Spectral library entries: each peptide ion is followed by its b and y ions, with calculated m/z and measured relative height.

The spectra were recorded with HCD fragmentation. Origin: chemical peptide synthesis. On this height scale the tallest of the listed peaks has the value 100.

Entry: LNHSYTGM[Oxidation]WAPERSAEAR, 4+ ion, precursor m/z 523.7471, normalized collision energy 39
175.119 25.0 [y(1)],
228.134 3.0 [b(2)],
246.156 50.0 [y(2)],
305.826 5.0 [y(8)³⁺],
345.188 15.0 [y(6)²⁺],
365.193 9.0 [b(3)],
409.709 3.0 [y(7)²⁺],
446.236 2.0 [y(4)],
452.225 8.0 [b(4)],
458.236 100.0 [y(8)²⁺],
460.700 2.0 [b(8)²⁺],
493.754 50.0 [y(9)²⁺],
533.268 14.0 [y(5)],
586.794 65.0 [y(10)²⁺],
615.289 4.0 [b(5)],
688.822 2.0 [y(12)²⁺],
716.336 3.0 [b(6)],
739.346 2.0 [y(13)²⁺],
773.358 10.0 [b(7)],
915.464 2.0 [y(8)],
920.393 10.0 [b(8)]

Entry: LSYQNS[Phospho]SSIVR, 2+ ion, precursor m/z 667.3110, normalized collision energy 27
175.119 35.0 [y(1)],
201.123 19.0 [b(2)],
274.187 18.0 [y(2)],
364.187 13.0 [b(3)],
485.721 17.0 [y(8)²⁺],
492.245 11.0 [b(4)],
567.253 39.0 [y(9)²⁺],
728.334 32.0 [y(6)],
842.377 100.0 [y(7)],
1133.499 27.0 [y(9)],
1220.531 18.0 [y(10)]

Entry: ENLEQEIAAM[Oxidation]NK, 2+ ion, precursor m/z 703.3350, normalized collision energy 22
147.113 4.2 [y(1)],
244.093 29.2 [b(2)],
261.156 16.7 [y(2)],
357.177 16.7 [b(3)],
408.191 37.5 [y(3)],
460.729 8.3 [y(8)²⁺],
479.228 58.3 [y(4)],
486.219 20.8 [b(4)],
525.250 8.3 [y(9)²⁺],
550.265 100.0 [y(5)],
581.792 20.8 [y(10)²⁺],
614.278 12.5 [b(5)],
638.814 4.2 [y(11)²⁺],
663.349 41.7 [y(6)],
743.321 16.7 [b(6)],
792.392 45.8 [y(7)],
856.405 20.8 [b(7)],
920.451 58.3 [y(8)],
927.442 16.7 [b(8)],
998.479 8.3 [b(9)],
1049.493 41.7 [y(9)],
1145.514 4.2 [b(10)],
1162.577 20.8 [y(10)]

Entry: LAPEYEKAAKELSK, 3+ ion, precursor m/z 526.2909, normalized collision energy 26
185.128 22.4 [b(2)],
583.824 8.2 [y(10)²⁺],
648.346 6.1 [y(11)²⁺],
696.872 100.0 [y(12)²⁺],
732.391 10.2 [y(13)²⁺]